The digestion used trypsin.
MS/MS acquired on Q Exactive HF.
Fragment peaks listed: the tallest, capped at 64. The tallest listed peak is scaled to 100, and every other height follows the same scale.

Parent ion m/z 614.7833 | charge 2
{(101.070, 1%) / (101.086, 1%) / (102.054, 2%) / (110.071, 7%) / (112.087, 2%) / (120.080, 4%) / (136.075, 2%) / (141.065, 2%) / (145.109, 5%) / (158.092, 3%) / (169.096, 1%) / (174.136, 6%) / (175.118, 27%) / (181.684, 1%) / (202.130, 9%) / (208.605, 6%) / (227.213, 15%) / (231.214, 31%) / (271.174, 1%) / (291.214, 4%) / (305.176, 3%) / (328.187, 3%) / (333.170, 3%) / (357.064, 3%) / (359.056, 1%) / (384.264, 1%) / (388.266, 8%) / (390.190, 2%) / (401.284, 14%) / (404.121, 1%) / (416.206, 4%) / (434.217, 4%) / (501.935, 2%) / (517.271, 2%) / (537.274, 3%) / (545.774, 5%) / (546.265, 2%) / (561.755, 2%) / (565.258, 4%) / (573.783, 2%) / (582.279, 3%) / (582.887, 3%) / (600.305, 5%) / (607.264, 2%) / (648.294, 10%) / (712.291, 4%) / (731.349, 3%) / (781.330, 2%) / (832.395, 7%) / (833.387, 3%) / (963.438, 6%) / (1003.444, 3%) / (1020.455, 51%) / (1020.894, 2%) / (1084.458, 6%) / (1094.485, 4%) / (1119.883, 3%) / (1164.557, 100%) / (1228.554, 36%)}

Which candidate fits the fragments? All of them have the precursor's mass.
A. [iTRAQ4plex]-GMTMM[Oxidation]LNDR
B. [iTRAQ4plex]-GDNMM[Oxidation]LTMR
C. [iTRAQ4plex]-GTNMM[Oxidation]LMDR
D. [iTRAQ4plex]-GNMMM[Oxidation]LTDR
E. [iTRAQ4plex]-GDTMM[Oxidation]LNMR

It's A: [iTRAQ4plex]-GMTMM[Oxidation]LNDR. b and y ions matched: 7 for A, 2 for B, 2 for C, 2 for D and 2 for E.

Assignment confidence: fairly confident, 95%
Fragment annotation: 112.087 = immonium R-NH3, 145.109 = tag ion, 158.092 = y1-NH3, 174.136 = a1, 175.118 = y1, 202.130 = b1, 305.176 = a2, 333.170 = b2, 416.206 = b3-H2O, 434.217 = b3, 517.271 = y4, 565.258 = b4, 600.305 = y5-CH4SO, 648.294 = b5-CH4SO, 712.291 = b5, 731.349 = y6-CH4SO, 832.395 = y7-CH4SO, 963.438 = y8-CH4SO, 1228.554 = p